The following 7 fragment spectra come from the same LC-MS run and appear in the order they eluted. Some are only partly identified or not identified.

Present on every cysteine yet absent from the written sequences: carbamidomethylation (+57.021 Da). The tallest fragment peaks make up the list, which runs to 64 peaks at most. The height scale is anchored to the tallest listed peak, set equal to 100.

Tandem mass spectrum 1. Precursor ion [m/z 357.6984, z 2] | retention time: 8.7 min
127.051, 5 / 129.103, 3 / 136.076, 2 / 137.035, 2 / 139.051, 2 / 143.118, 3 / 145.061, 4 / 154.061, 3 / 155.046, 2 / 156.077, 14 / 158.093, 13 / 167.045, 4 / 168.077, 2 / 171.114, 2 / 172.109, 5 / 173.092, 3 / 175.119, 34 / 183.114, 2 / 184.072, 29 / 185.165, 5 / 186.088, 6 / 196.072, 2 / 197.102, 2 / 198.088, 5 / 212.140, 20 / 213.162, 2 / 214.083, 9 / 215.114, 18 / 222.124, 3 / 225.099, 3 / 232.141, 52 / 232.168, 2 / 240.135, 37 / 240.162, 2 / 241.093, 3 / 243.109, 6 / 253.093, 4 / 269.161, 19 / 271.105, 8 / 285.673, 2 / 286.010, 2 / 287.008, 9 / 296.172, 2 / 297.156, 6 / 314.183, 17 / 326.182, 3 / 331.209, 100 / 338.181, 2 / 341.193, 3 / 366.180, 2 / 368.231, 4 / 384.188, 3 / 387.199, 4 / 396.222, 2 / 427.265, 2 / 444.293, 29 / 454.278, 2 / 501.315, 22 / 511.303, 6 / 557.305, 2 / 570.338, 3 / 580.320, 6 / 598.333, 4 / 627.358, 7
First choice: SGS[Dehydrated]GLVGR
Estimated confidence: strong, 85%
Close rivals: none close
Interpreted peaks:
127.051, 5 b2-H2O+ / 129.103, 3 ? / 136.076, 2 ? / 137.035, 2 ? / 139.051, 2 ? / 143.118, 3 GL-CO internal / 145.061, 4 b2+ / 154.061, 3 ? / 155.046, 2 ? / 156.077, 14 ? / 158.093, 13 y1-NH3+ / 167.045, 4 ? / 168.077, 2 ? / 171.114, 2 GL internal / 172.109, 5 ? / 173.092, 3 ? / 175.119, 34 y1+ / 183.114, 2 ? / 184.072, 29 GS[Dehydrated]G internal / 185.165, 5 LV-CO internal / 186.088, 6 a3+ / 196.072, 2 b3-H2O+ / 197.102, 2 ? / 198.088, 5 ? / 212.140, 20 ? / 213.162, 2 LV internal / 214.083, 9 b3+ / 215.114, 18 y2-NH3+ / 222.124, 3 S[Dehydrated]GL-H2O internal / 225.099, 3 ? / 232.141, 52 y2+ / 232.168, 2 ? / 240.135, 37 S[Dehydrated]GL internal / 240.162, 2 ? / 241.093, 3 ? / 243.109, 6 a4+ / 253.093, 4 b4-H2O+ / 269.161, 19 ? / 271.105, 8 b4+ / 285.673, 2 y6++ / 286.010, 2 ? / 287.008, 9 ? / 296.172, 2 ? / 297.156, 6 GS[Dehydrated]GL internal / 314.183, 17 y7++ / 326.182, 3 ? / 331.209, 100 y3+ / 338.181, 2 ? / 341.193, 3 ? / 366.180, 2 b5-H2O+ / 368.231, 4 ? / 384.188, 3 b5+ / 387.199, 4 ? / 396.222, 2 ? / 427.265, 2 y4-NH3+ / 444.293, 29 y4+ / 454.278, 2 ? / 501.315, 22 y5+ / 511.303, 6 ? / 557.305, 2 ? / 570.338, 3 y6+ / 580.320, 6 ? / 598.333, 4 ? / 627.358, 7 y7+

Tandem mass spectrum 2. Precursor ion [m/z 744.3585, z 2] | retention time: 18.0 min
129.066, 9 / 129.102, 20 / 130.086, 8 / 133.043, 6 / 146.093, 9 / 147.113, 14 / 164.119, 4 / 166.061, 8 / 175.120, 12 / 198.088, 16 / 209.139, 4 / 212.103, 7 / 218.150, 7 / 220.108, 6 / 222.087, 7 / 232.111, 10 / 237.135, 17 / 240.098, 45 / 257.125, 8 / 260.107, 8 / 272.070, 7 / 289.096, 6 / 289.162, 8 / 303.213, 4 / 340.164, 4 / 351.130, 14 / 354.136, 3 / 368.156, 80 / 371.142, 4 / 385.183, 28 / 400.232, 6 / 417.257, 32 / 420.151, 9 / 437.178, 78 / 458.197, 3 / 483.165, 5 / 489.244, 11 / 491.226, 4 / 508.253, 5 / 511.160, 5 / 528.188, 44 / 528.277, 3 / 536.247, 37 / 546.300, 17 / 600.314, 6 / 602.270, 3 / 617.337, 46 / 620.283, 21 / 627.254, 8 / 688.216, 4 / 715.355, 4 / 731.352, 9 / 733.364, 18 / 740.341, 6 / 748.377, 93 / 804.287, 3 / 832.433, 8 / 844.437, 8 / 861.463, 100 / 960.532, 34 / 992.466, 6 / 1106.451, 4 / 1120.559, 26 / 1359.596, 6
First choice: [Glu->pyro-Glu]-EQQCVIMAENRK
Estimated confidence: moderate, 75%
Close rivals: none close
Interpreted peaks:
129.066, 9 ? / 129.102, 20 y1-H2O+ / 130.086, 8 y1-NH3+ / 133.043, 6 imm. C(cam) / 146.093, 9 ? / 147.113, 14 y1+ / 164.119, 4 ? / 166.061, 8 ? / 175.120, 12 ? / 198.088, 16 ? / 209.139, 4 ? / 212.103, 7 a2+ / 218.150, 7 ? / 220.108, 6 ? / 222.087, 7 b2-H2O+ / 232.111, 10 CV-CO internal / 237.135, 17 ? / 240.098, 45 b2+ / 257.125, 8 QQ internal / 260.107, 8 CV internal / 272.070, 7 ? / 289.096, 6 QC internal / 289.162, 8 ? / 303.213, 4 y2+ / 340.164, 4 a3+ / 351.130, 14 b3-NH3+ / 354.136, 3 ? / 368.156, 80 b3+ / 371.142, 4 ? / 385.183, 28 ? / 400.232, 6 y3-NH3+ / 417.257, 32 y3+ / 420.151, 9 ? / 437.178, 78 ? / 458.197, 3 ? / 483.165, 5 ? / 489.244, 11 ? / 491.226, 4 ? / 508.253, 5 ? / 511.160, 5 b4-NH3+ / 528.188, 44 b4+ / 528.277, 3 ? / 536.247, 37 ? / 546.300, 17 y4+ / 600.314, 6 y5-NH3+ / 602.270, 3 ? / 617.337, 46 y5+ / 620.283, 21 ? / 627.254, 8 b5+ / 688.216, 4 ? / 715.355, 4 ? / 731.352, 9 y6-NH3+ / 733.364, 18 ? / 740.341, 6 b6+ / 748.377, 93 y6+ / 804.287, 3 ? / 832.433, 8 ? / 844.437, 8 y7-NH3+ / 861.463, 100 y7+ / 960.532, 34 y8+ / 992.466, 6 ? / 1106.451, 4 ? / 1120.559, 26 y9+ / 1359.596, 6 ?

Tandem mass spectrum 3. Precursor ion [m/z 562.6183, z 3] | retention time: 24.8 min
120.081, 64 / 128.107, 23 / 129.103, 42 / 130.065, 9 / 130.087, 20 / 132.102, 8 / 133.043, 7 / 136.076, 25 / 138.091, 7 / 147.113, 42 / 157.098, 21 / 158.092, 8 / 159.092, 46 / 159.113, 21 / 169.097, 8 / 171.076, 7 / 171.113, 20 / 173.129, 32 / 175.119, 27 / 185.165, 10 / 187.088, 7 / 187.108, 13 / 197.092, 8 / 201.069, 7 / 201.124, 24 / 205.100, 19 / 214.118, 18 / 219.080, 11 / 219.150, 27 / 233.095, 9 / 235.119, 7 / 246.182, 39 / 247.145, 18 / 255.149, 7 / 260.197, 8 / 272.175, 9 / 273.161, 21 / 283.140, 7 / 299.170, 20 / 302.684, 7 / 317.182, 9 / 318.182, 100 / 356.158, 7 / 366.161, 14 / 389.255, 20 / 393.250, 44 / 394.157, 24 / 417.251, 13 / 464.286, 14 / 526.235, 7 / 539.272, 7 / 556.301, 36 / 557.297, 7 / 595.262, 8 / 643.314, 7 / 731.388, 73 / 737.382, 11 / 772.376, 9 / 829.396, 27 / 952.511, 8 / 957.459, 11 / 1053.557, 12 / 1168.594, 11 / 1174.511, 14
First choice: VTMSVDTSKN[Deamidated]QFSLK
Estimated confidence: weak, 60%
Close rivals: VTMSVDTSKNQ[Deamidated]FSLK (very weak, 30%)
Interpreted peaks (best match):
120.081, 64 imm. F / 128.107, 23 ? / 129.103, 42 y1-H2O+ / 130.065, 9 ? / 130.087, 20 y1-NH3+ / 132.102, 8 ? / 133.043, 7 ? / 136.076, 25 ? / 138.091, 7 ? / 147.113, 42 y1+ / 157.098, 21 ? / 158.092, 8 ? / 159.092, 46 ? / 159.113, 21 ? / 169.097, 8 ? / 171.076, 7 ? / 171.113, 20 ? / 173.129, 32 a2+ / 175.119, 27 ? / 185.165, 10 ? / 187.088, 7 ? / 187.108, 13 ? / 197.092, 8 ? / 201.069, 7 ? / 201.124, 24 b2+ / 205.100, 19 ? / 214.118, 18 ? / 219.080, 11 ? / 219.150, 27 ? / 233.095, 9 ? / 235.119, 7 ? / 246.182, 39 ? / 247.145, 18 ? / 255.149, 7 ? / 260.197, 8 y2+ / 272.175, 9 ? / 273.161, 21 ? / 283.140, 7 ? / 299.170, 20 ? / 302.684, 7 ? / 317.182, 9 ? / 318.182, 100 ? / 356.158, 7 ? / 366.161, 14 ? / 389.255, 20 ? / 393.250, 44 ? / 394.157, 24 ? / 417.251, 13 ? / 464.286, 14 ? / 526.235, 7 ? / 539.272, 7 ? / 556.301, 36 ? / 557.297, 7 ? / 595.262, 8 ? / 643.314, 7 ? / 731.388, 73 ? / 737.382, 11 y6+ / 772.376, 9 ? / 829.396, 27 ? / 952.511, 8 y8+ / 957.459, 11 ? / 1053.557, 12 y9+ / 1168.594, 11 y10+ / 1174.511, 14 ?

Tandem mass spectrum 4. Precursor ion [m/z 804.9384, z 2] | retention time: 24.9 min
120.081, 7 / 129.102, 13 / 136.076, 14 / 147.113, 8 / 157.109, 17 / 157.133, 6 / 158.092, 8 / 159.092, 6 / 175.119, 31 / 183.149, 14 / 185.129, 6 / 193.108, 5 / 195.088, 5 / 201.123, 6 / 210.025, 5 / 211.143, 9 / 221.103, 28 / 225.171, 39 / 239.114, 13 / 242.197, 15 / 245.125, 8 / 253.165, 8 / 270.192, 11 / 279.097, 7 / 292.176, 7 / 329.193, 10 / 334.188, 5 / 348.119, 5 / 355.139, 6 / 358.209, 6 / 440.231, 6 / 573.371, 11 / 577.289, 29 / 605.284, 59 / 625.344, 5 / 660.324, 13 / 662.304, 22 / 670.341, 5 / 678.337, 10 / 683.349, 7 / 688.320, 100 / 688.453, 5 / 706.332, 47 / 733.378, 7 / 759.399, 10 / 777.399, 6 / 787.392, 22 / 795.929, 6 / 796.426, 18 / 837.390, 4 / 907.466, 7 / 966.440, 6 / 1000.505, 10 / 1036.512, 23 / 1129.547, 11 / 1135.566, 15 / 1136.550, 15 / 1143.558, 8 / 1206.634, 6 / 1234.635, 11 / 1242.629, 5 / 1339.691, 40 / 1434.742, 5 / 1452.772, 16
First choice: RIPIED[Dehydrated]GSGEVVLSR
Estimated confidence: weak, 55%
Close rivals: RIPIEDGS[Dehydrated]GEVVLSR (very weak, 25%)
Interpreted peaks (best match):
120.081, 7 ? / 129.102, 13 ? / 136.076, 14 ? / 147.113, 8 ? / 157.109, 17 y1-H2O+ / 157.133, 6 ? / 158.092, 8 y1-NH3+ / 159.092, 6 ? / 175.119, 31 y1+ / 183.149, 14 ? / 185.129, 6 ? / 193.108, 5 ? / 195.088, 5 ? / 201.123, 6 ? / 210.025, 5 ? / 211.143, 9 ? / 221.103, 28 ? / 225.171, 39 ? / 239.114, 13 ? / 242.197, 15 a2+ / 245.125, 8 y2-NH3+ / 253.165, 8 b2-NH3+ / 270.192, 11 b2+ / 279.097, 7 ? / 292.176, 7 ? / 329.193, 10 ? / 334.188, 5 ? / 348.119, 5 ? / 355.139, 6 ? / 358.209, 6 y3-NH3+ / 440.231, 6 ? / 573.371, 11 y5+ / 577.289, 29 ? / 605.284, 59 ? / 625.344, 5 ? / 660.324, 13 ? / 662.304, 22 ? / 670.341, 5 y13++ / 678.337, 10 ? / 683.349, 7 ? / 688.320, 100 ? / 688.453, 5 ? / 706.332, 47 ? / 733.378, 7 ? / 759.399, 10 ? / 777.399, 6 ? / 787.392, 22 ? / 795.929, 6 prec-H2O++ / 796.426, 18 prec-NH3++ / 837.390, 4 ? / 907.466, 7 b9+ / 966.440, 6 ? / 1000.505, 10 y10+ / 1036.512, 23 b10+ / 1129.547, 11 y11+ / 1135.566, 15 b11+ / 1136.550, 15 ? / 1143.558, 8 ? / 1206.634, 6 ? / 1234.635, 11 b12+ / 1242.629, 5 y12+ / 1339.691, 40 y13+ / 1434.742, 5 b14+ / 1452.772, 16 y14+

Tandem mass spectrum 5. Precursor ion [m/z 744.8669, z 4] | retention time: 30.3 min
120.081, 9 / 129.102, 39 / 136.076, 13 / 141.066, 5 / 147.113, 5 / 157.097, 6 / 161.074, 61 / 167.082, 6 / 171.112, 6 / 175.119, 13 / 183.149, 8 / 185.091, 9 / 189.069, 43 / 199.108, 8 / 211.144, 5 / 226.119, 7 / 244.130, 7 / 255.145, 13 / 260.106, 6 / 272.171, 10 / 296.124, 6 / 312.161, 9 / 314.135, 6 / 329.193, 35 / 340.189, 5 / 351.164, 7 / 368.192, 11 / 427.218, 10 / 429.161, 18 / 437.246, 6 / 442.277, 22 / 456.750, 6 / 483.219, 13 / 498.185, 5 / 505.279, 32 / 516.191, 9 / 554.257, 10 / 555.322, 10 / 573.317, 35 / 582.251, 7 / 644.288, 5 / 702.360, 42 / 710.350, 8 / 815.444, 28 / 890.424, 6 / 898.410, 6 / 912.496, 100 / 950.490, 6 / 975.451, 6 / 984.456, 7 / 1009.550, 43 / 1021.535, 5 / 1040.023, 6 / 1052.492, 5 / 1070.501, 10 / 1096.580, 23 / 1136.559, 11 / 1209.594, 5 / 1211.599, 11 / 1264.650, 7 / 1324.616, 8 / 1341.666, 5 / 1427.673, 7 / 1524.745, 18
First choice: GMADQD[Dehydrated]GLKPTIDKPSEDSPPLEMLGPR
Estimated confidence: weak, 40%
Close rivals: GMAD[Dehydrated]QDGLKPTIDKPSEDSPPLEMLGPR (weak, 40%)
Interpreted peaks (best match):
120.081, 9 ? / 129.102, 39 ? / 136.076, 13 ? / 141.066, 5 ? / 147.113, 5 ? / 157.097, 6 PS-CO internal / 161.074, 61 a2+ / 167.082, 6 PS-H2O internal / 171.112, 6 GL internal / 175.119, 13 y1+ / 183.149, 8 PL-CO internal / 185.091, 9 PS internal / 189.069, 43 b2+ / 199.108, 8 PT internal / 211.144, 5 PL internal / 226.119, 7 ? / 244.130, 7 DK internal / 255.145, 13 y2-NH3+ / 260.106, 6 b3+ / 272.171, 10 y2+ / 296.124, 6 PSE-H2O internal / 312.161, 9 ? / 314.135, 6 PSE internal / 329.193, 35 y3+ / 340.189, 5 PLE internal / 351.164, 7 ? / 368.192, 11 ? / 427.218, 10 PTID internal / 429.161, 18 PSED internal / 437.246, 6 ? / 442.277, 22 y4+ / 456.750, 6 y8++ / 483.219, 13 ? / 498.185, 5 ? / 505.279, 32 y9++ / 516.191, 9 PSEDS internal / 554.257, 10 ? / 555.322, 10 ? / 573.317, 35 y5+ / 582.251, 7 ? / 644.288, 5 ? / 702.360, 42 y6+ / 710.350, 8 ? / 815.444, 28 y7+ / 890.424, 6 ? / 898.410, 6 b9+ / 912.496, 100 y8+ / 950.490, 6 ? / 975.451, 6 b19-H2O++ / 984.456, 7 b19++ / 1009.550, 43 y9+ / 1021.535, 5 ? / 1040.023, 6 y19++ / 1052.492, 5 ? / 1070.501, 10 ? / 1096.580, 23 y10+ / 1136.559, 11 ? / 1209.594, 5 b12+ / 1211.599, 11 y11+ / 1264.650, 7 ? / 1324.616, 8 b13+ / 1341.666, 5 ? / 1427.673, 7 y13+ / 1524.745, 18 y14+

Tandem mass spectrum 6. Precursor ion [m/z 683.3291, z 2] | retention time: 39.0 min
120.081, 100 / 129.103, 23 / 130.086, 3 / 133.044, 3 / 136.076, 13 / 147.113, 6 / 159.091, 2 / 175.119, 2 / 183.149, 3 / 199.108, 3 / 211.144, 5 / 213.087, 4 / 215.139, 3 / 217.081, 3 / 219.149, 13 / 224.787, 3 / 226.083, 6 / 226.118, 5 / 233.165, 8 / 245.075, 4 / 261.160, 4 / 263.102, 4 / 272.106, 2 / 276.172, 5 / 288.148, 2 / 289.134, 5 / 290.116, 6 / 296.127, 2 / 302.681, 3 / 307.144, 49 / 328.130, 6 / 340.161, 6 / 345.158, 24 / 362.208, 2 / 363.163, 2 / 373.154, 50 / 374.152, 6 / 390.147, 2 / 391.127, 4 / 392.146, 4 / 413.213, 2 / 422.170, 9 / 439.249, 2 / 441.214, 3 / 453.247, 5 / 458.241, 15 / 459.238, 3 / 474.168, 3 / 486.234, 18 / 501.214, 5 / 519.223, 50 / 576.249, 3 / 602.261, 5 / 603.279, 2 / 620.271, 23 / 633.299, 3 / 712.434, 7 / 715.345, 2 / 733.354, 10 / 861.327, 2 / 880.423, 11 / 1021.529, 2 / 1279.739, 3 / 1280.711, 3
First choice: [Glu->pyro-Glu]-ENFLFLTPDCK
Estimated confidence: moderate, 75%
Close rivals: none close
Interpreted peaks:
120.081, 100 imm. F / 129.103, 23 y1-H2O+ / 130.086, 3 y1-NH3+ / 133.044, 3 imm. C(cam) / 136.076, 13 ? / 147.113, 6 y1+ / 159.091, 2 ? / 175.119, 2 ? / 183.149, 3 ? / 199.108, 3 TP internal / 211.144, 5 ? / 213.087, 4 PD internal / 215.139, 3 LT internal / 217.081, 3 ? / 219.149, 13 ? / 224.787, 3 ? / 226.083, 6 b2+ / 226.118, 5 ? / 233.165, 8 FL-CO internal / 245.075, 4 ? / 261.160, 4 FL internal / 263.102, 4 ? / 272.106, 2 ? / 276.172, 5 ? / 288.148, 2 ? / 289.134, 5 y2-H2O+ / 290.116, 6 y2-NH3+ / 296.127, 2 ? / 302.681, 3 ? / 307.144, 49 y2+ / 328.130, 6 ? / 340.161, 6 ? / 345.158, 24 a3+ / 362.208, 2 FLT internal / 363.163, 2 ? / 373.154, 50 b3+ / 374.152, 6 ? / 390.147, 2 ? / 391.127, 4 ? / 392.146, 4 ? / 413.213, 2 ? / 422.170, 9 y3+ / 439.249, 2 ? / 441.214, 3 ? / 453.247, 5 ? / 458.241, 15 a4+ / 459.238, 3 ? / 474.168, 3 TPDC internal / 486.234, 18 b4+ / 501.214, 5 y4-H2O+ / 519.223, 50 y4+ / 576.249, 3 ? / 602.261, 5 y5-H2O+ / 603.279, 2 ? / 620.271, 23 y5+ / 633.299, 3 b5+ / 712.434, 7 ? / 715.345, 2 y6-H2O+ / 733.354, 10 y6+ / 861.327, 2 ? / 880.423, 11 y7+ / 1021.529, 2 ? / 1279.739, 3 ? / 1280.711, 3 ?

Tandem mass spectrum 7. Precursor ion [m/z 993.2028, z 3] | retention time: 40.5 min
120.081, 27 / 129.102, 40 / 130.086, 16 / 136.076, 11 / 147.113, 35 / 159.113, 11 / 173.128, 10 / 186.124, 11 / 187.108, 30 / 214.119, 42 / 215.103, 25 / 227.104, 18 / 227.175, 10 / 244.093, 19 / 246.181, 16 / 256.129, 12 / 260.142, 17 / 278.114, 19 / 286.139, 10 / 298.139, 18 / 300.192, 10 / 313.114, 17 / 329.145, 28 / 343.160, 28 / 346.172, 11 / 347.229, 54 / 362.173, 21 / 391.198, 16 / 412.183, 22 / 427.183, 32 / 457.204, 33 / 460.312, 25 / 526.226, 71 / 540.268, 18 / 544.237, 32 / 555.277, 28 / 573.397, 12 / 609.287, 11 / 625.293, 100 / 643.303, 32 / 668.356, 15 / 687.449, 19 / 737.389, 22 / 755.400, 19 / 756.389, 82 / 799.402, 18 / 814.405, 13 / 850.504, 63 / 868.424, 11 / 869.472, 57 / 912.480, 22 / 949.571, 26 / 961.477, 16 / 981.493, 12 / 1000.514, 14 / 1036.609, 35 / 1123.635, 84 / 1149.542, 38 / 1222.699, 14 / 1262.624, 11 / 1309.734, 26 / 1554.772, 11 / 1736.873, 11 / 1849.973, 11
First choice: AVDQS[Formyl]VLLM[Oxidation]KPEAELSVSSVYNLLTVK
Estimated confidence: very weak, 25%
Close rivals: AVDQSVLLM[Oxidation]K[Formyl]PEAELSVSSVYNLLTVK (very weak, 5%)
Interpreted peaks (best match):
120.081, 27 ? / 129.102, 40 y1-H2O+ / 130.086, 16 y1-NH3+ / 136.076, 11 imm. Y / 147.113, 35 y1+ / 159.113, 11 ? / 173.128, 10 ? / 186.124, 11 ? / 187.108, 30 ? / 214.119, 42 ? / 215.103, 25 ? / 227.104, 18 ? / 227.175, 10 ? / 244.093, 19 ? / 246.181, 16 y2+ / 256.129, 12 ? / 260.142, 17 ? / 278.114, 19 ? / 286.139, 10 b3+ / 298.139, 18 PEA internal / 300.192, 10 LSV internal / 313.114, 17 ? / 329.145, 28 ? / 343.160, 28 VDQ internal / 346.172, 11 ? / 347.229, 54 y3+ / 362.173, 21 ? / 391.198, 16 YNL internal / 412.183, 22 ? / 427.183, 32 PEAE internal / 457.204, 33 ? / 460.312, 25 y4+ / 526.226, 71 ? / 540.268, 18 PEAEL internal / 544.237, 32 ? / 555.277, 28 ? / 573.397, 12 y5+ / 609.287, 11 ? / 625.293, 100 ? / 643.303, 32 ? / 668.356, 15 ? / 687.449, 19 ? / 737.389, 22 ? / 755.400, 19 ? / 756.389, 82 ? / 799.402, 18 ? / 814.405, 13 ? / 850.504, 63 y7+ / 868.424, 11 ? / 869.472, 57 ? / 912.480, 22 ? / 949.571, 26 y8+ / 961.477, 16 ? / 981.493, 12 ? / 1000.514, 14 ? / 1036.609, 35 y9+ / 1123.635, 84 y10+ / 1149.542, 38 ? / 1222.699, 14 y11+ / 1262.624, 11 ? / 1309.734, 26 y12+ / 1554.772, 11 ? / 1736.873, 11 ? / 1849.973, 11 ?

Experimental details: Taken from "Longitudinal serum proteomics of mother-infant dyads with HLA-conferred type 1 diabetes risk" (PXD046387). The sample is from Homo sapiens. Serum proteomes were profiled longitudinally in mother-infant dyads with HLA-conferred type 1 diabetes susceptibility, where infants were weaned to extensively hydrolyzed or regular infant formula. Maternal samples were taken in pregnancy, at delivery and postpartum, and infant samples from cord blood onward, to study feeding effects, dyad correlations and perinatal and age-related changes. Serum diluted in 8 M urea, reduced (DTT), alkylated (IAA), trypsin digested, SepPak desalted; 500 ng on EASY-nLC 1200 with 40 cm C18 column, Q Exactive HF, data-dependent top-15 HCD. Sample details: material: serum; clinical group: HLA-conferred type 1 diabetes risk; time: time of delivery. Digestion enzyme: trypsin. MS/MS on Q Exactive HF, fragmentation by HCD.